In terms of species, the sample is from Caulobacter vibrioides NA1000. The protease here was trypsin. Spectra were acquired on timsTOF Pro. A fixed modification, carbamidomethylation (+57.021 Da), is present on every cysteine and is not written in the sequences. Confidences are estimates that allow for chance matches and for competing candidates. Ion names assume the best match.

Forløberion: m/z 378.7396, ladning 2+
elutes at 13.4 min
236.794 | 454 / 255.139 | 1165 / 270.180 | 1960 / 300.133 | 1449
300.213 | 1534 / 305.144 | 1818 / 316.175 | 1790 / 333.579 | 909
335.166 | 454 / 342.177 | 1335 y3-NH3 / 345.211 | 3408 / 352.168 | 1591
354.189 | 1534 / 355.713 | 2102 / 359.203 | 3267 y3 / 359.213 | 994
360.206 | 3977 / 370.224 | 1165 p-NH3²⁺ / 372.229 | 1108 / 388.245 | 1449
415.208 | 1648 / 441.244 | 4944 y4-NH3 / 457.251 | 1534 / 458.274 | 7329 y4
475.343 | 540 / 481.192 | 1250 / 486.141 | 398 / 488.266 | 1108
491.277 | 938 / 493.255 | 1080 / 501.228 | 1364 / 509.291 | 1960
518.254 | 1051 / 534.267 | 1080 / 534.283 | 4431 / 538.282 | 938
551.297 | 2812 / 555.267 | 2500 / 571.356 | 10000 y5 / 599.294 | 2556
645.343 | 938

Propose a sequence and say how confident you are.
GKIVPSR 0.95

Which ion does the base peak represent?
m/z 571.356 corresponds to y5, i.e. the last 5 residues (IVPSR), charge 1+.